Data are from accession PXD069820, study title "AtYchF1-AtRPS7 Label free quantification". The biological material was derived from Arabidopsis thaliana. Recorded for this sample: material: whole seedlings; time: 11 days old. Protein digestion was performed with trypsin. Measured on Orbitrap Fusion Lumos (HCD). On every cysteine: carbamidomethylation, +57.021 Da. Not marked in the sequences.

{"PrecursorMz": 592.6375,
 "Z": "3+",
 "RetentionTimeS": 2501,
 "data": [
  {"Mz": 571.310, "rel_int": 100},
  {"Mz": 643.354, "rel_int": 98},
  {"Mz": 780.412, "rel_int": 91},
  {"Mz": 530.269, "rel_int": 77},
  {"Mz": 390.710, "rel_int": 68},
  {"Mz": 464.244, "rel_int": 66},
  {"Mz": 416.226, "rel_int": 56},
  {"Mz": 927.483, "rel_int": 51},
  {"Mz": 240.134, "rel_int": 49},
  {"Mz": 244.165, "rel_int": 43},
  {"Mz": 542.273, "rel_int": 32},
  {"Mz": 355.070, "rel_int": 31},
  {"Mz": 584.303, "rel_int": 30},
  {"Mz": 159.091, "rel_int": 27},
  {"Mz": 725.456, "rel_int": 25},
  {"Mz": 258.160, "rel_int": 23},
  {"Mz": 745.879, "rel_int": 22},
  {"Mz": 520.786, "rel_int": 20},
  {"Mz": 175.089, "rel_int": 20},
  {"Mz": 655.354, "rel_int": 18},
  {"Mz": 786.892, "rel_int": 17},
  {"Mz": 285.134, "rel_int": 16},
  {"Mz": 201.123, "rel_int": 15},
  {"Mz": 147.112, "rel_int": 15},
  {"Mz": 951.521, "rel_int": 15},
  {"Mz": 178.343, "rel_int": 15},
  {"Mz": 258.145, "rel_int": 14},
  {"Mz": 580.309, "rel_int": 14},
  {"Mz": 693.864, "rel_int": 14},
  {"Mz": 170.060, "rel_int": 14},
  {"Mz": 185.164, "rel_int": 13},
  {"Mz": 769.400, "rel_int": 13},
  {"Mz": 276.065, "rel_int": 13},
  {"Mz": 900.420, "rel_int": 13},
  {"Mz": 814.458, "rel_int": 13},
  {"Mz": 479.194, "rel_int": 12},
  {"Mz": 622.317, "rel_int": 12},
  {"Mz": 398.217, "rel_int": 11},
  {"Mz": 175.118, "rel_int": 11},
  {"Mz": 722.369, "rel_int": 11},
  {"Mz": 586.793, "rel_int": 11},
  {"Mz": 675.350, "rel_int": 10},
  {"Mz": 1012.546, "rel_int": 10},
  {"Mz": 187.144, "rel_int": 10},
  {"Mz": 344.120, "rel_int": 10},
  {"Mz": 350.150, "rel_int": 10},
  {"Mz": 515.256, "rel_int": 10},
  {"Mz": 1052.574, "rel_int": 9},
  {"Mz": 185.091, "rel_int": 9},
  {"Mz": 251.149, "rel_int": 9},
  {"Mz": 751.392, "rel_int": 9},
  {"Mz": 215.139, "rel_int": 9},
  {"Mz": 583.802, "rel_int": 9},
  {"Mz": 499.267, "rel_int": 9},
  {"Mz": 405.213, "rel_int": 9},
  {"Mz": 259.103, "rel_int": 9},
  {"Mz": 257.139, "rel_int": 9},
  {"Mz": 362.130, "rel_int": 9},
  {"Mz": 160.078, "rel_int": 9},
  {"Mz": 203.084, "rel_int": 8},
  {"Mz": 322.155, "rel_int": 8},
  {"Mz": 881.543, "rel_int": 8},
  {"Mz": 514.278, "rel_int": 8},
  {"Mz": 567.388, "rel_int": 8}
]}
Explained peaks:
y1 +R 175.118
y4 +PSG 416.226
y5 +N 530.269
y6 +L 643.354
y7 +H 780.412
y7++ 390.710
y8 +F 927.483
y8++ 464.244
y9++ +I 520.786
y10++ +T 571.310
y4-H2O 398.217
PS internal 185.091
TI-CO internal 187.144
TI internal 215.139
HL internal 251.149
FH-CO internal 257.139
FH internal 285.134
TIFH internal 499.267
Possible peptides:
1. YLDDKTIFHLNPSGR | 90%
Modifications: none
Elemental formula: C80H122N22O24
Calculated mass: 1774.9002 Da
Mass error: -5.4 ppm
Explained intensity: 50%
Bond coverage: 8 of 14